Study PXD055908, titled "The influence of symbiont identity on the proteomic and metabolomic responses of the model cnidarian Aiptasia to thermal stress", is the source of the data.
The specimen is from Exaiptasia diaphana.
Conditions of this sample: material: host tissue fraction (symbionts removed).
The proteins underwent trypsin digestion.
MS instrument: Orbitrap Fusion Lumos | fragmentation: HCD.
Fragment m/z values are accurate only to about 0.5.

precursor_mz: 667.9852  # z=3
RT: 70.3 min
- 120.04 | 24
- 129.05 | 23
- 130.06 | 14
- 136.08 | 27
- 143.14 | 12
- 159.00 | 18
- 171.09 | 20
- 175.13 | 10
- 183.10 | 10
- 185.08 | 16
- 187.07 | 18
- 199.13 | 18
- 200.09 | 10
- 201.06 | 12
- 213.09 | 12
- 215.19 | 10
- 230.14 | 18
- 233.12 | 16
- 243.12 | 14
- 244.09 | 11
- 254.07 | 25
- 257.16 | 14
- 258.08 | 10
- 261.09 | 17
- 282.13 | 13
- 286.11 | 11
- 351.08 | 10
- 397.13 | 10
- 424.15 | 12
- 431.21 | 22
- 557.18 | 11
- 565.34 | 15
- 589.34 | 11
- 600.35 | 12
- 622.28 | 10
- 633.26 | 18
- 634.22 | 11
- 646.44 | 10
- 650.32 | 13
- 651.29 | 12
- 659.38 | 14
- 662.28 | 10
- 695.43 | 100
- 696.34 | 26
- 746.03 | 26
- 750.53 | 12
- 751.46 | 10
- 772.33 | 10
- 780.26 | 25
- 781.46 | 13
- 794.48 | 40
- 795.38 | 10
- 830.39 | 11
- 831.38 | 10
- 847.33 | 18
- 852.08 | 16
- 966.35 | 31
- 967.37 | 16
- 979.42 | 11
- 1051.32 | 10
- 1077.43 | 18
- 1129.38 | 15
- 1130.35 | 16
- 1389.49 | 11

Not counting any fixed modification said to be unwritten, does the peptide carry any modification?
No, none.

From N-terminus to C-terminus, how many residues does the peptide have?
16 residues long.

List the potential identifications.
#1 EGIDPTPYYWFSDQRK, near certain

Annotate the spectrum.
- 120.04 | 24 immonium F
- 129.05 | 23 y1-H2O
- 130.06 | 14 ?
- 136.08 | 27 immonium Y
- 143.14 | 12 ?
- 159.00 | 18 immonium W
- 171.09 | 20 ?
- 175.13 | 10 ?
- 183.10 | 10 ?
- 185.08 | 16 ?
- 187.07 | 18 b2
- 199.13 | 18 ?
- 200.09 | 10 ?
- 201.06 | 12 ?
- 213.09 | 12 ?
- 215.19 | 10 ?
- 230.14 | 18 ?
- 233.12 | 16 ?
- 243.12 | 14 ?
- 244.09 | 11 ?
- 254.07 | 25 ?
- 257.16 | 14 ?
- 258.08 | 10 ?
- 261.09 | 17 ?
- 282.13 | 13 b3-H2O
- 286.11 | 11 y2-NH3
- 351.08 | 10 ?
- 397.13 | 10 b4-H2O
- 424.15 | 12 ?
- 431.21 | 22 y3
- 557.18 | 11 ?
- 565.34 | 15 y8 2+
- 589.34 | 11 ?
- 600.35 | 12 ?
- 622.28 | 10 ?
- 633.26 | 18 y5
- 634.22 | 11 ?
- 646.44 | 10 ?
- 650.32 | 13 ?
- 651.29 | 12 ?
- 659.38 | 14 ?
- 662.28 | 10 precursor-H2O 3+
- 695.43 | 100 y10 2+
- 696.34 | 26 ?
- 746.03 | 26 y11 2+
- 750.53 | 12 ?
- 751.46 | 10 ?
- 772.33 | 10 ?
- 780.26 | 25 y6
- 781.46 | 13 y6 13C
- 794.48 | 40 y12 2+
- 795.38 | 10 ?
- 830.39 | 11 ?
- 831.38 | 10 ?
- 847.33 | 18 ?
- 852.08 | 16 y13 2+
- 966.35 | 31 y7
- 967.37 | 16 y7 13C
- 979.42 | 11 ?
- 1051.32 | 10 ?
- 1077.43 | 18 ?
- 1129.38 | 15 y8
- 1130.35 | 16 ?
- 1389.49 | 11 y10